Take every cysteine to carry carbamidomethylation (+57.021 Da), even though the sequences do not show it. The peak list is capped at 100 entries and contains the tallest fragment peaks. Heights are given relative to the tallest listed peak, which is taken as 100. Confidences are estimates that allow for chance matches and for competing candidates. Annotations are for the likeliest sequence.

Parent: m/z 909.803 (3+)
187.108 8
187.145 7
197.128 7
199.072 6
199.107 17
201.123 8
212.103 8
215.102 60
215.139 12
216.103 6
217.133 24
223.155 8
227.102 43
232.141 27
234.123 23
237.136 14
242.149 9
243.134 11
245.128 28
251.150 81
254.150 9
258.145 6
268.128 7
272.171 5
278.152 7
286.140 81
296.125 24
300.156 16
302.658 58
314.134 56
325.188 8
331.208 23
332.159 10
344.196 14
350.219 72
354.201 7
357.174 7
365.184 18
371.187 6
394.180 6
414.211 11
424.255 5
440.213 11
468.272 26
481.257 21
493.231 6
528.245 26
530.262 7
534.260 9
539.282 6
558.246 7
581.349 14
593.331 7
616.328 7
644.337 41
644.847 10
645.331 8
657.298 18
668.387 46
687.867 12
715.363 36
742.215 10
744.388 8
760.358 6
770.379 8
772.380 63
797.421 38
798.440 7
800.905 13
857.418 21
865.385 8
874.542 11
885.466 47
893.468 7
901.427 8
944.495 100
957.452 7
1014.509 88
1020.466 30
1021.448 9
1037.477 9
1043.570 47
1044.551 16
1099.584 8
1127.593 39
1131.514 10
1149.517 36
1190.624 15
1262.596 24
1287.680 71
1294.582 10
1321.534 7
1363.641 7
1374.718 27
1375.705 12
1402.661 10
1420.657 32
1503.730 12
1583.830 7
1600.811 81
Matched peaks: 232.14 (y2), 331.21 (y3), 468.27 (y4), 581.35 (y5), 668.39 (y6), 797.42 (y7), 944.50 (y8), 1043.57 (y9), 1190.62 (y10), 1287.68 (y11), 644.34 (y11 2+), 1374.72 (y12), 687.87 (y12 2+), 1503.73 (y13), 1600.81 (y14), 800.91 (y14 2+), 251.15 (b2), 350.22 (b3), 481.26 (b4), 715.36 (b6), 772.38 (b7), 885.47 (b8), 1014.51 (b9), 1127.59 (b10), 223.16 (a2), 744.39 (a7), 199.11 (PE-CO internal), 201.12 (SL internal), 215.14 (IE-CO internal), 217.13 (PF-CO internal), 227.10 (PE internal), 237.14 (HV internal), 242.15 (AGI internal), 243.13 (IE internal), 245.13 (PF internal), 296.13 (PES-H2O internal), 300.16 (GIE internal), 314.13 (PES internal), 332.16 (SPF internal), 344.20 (PFV internal), 394.18 (VMY internal)
Likeliest peptide: IHVMYAGIEIPESPFVFESLHVGR (confidence 0.99)
Formula: C127H191N31O34S | Monoisotopic mass: 2726.3890 Da | Intensity explained: 63% | Bond coverage: 20 of 23 | Protein: Filamin (EmuJ_000859700, A0A068YFL8) | Location: 1260-1283 | Stretches of unproven order: I1-H2, Y5-A6, G23-R24

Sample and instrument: Taxon: Echinococcus multilocularis. The sample: material: metacestode vesicle tissue; method: nanoLC C18, Q Exactive, data-dependent label-free. The protein sample was treated with trypsin for digestion. How were the ions fragmented? By HCD.